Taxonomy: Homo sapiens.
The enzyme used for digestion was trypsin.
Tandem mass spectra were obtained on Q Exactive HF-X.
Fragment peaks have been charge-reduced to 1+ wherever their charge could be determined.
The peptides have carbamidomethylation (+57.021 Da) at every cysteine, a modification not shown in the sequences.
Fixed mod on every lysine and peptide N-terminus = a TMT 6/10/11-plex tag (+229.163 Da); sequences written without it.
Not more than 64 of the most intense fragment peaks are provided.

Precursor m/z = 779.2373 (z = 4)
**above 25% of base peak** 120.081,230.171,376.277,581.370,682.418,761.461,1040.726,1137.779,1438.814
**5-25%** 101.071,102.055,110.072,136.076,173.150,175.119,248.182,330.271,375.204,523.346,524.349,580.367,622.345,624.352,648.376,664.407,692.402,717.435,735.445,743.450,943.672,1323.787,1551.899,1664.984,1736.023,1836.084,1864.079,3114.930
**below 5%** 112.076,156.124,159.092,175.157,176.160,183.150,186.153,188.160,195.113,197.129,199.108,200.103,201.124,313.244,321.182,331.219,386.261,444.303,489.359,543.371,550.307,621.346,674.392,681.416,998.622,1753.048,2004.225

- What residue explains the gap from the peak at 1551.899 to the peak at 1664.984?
  The residue matching the gap of 113.085 is leucine or isoleucine (L/I), residue mass 113.084.

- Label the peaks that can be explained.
  376.277 -> y1, 943.672 -> y4, 1040.726 -> y5, 1137.779 -> y6, 331.219 -> b1, 444.303 -> b2, 543.371 -> b3, 998.622 -> b7, 1323.787 -> b10, 1438.814 -> b11, 1551.899 -> b12, 1664.984 -> b13, 1736.023 -> b14, 1864.079 -> b15, 1836.084 -> a15, 101.071 -> Q immonium, 102.055 -> E immonium, 230.171 -> intact tag

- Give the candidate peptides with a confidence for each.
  {"TLVAVERPLDDIIAQLPPPIKK": "98%"}

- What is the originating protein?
  U3 small nucleolar RNA-associated protein 4 homolog (UTP4, Q969X6), residues 660 to 681.

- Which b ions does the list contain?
  b1, b2, b3, b7, b10, b11, b12, b13, b14 and b15.